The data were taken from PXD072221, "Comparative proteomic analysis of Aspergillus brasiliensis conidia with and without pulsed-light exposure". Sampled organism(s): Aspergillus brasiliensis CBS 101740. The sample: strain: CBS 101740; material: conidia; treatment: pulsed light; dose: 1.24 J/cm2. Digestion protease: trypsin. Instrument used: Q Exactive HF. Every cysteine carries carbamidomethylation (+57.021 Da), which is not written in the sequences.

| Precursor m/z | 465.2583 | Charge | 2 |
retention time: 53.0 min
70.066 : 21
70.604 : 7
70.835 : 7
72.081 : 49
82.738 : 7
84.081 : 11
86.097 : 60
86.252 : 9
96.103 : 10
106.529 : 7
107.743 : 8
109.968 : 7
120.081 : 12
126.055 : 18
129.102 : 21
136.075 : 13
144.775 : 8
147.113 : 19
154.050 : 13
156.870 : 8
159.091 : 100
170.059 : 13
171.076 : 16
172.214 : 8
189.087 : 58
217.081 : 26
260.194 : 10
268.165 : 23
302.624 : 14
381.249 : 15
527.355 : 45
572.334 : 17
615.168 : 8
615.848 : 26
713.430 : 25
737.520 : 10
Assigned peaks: imm. P = 70.066, imm. K-NH3 = 84.081, imm. L/I = 86.097, y1-H2O = 129.102, y1 = 147.113, imm. W = 159.091, a2 = 189.087, b2 = 217.081, y2 = 260.194, int. PGL = 268.165, int. PGLL = 381.249, y5 = 527.355, y6 = 713.430
Possible sequences:
  SEWPGLLK (prob. 95%)
Modified residues: none; Calculated monoisotopic mass: 928.5018 Da; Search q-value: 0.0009; Observed mass: 928.502 Da